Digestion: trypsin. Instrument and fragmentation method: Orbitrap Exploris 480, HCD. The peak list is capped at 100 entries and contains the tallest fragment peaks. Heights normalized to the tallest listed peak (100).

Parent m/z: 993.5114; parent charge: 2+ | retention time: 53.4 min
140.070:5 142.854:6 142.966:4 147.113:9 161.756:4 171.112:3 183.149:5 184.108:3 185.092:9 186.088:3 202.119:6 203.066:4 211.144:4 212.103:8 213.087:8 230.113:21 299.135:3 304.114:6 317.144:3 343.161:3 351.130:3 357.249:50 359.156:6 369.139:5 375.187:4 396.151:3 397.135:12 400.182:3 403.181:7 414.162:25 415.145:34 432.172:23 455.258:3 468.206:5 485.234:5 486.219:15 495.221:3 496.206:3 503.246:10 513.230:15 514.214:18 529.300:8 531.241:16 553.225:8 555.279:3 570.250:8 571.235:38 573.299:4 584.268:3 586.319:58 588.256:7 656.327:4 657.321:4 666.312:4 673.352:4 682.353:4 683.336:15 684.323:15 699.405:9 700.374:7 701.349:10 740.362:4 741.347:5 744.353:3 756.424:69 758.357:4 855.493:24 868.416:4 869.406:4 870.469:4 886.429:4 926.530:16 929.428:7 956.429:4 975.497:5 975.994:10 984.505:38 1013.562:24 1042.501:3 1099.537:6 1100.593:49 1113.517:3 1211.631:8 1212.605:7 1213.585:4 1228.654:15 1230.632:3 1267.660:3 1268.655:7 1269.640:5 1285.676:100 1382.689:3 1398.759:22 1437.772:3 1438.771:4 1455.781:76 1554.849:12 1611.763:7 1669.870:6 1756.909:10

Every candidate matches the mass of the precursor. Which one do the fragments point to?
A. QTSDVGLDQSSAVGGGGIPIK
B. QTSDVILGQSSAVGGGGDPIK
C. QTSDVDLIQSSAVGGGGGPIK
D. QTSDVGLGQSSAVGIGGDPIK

Answer: D (QTSDVGLGQSSAVGIGGDPIK). A count of matched b and y ions gives 14 for A, 14 for B, 10 for C and 24 for D.

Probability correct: 99%
Ions assigned:
- y1, 147.11
- internal GL, 171.11
- internal PI-CO, 183.15
- internal GQ, 186.09
- a2, 202.12
- internal SD, 203.07
- internal PI, 211.14
- b2-H2O, 212.10
- b2-NH3, 213.09
- b2, 230.11
- b3-H2O, 299.14
- internal TSD, 304.11
- b3, 317.14
- internal IGGD, 343.16
- y3, 357.25
- internal SDVG, 359.16
- internal TSDV, 403.18
- b4-H2O, 414.16
- b4-NH3, 415.15
- b4, 432.17
- a5, 503.25
- b5-H2O, 513.23
- b5-NH3, 514.21
- y5, 529.30
- b5, 531.24
- b6-H2O, 570.25
- b6-NH3, 571.24
- y6, 586.32
- b6, 588.26
- a7, 673.35
- b7-H2O, 683.34
- b7-NH3, 684.32
- y7, 699.41
- b7, 701.35
- b8-H2O, 740.36
- b8-NH3, 741.35
- y8, 756.42
- y9, 855.49
- b9-H2O, 868.42
- b9-NH3, 869.41
- b9, 886.43
- y10, 926.53
- b10-NH3, 956.43
- precursor-H2O++, 984.51
- y11, 1013.56
- y12, 1100.59
- b12-H2O, 1113.52
- y13-NH3, 1211.63
- y13, 1228.65
- y14-H2O, 1267.66
- y14-NH3, 1268.66
- y14, 1285.68
- b15-H2O, 1382.69
- y15, 1398.76
- y16-H2O, 1437.77
- y16-H2O 13C, 1438.77
- y16, 1455.78
- y17, 1554.85
- b18-H2O, 1611.76
- y18, 1669.87
- y19, 1756.91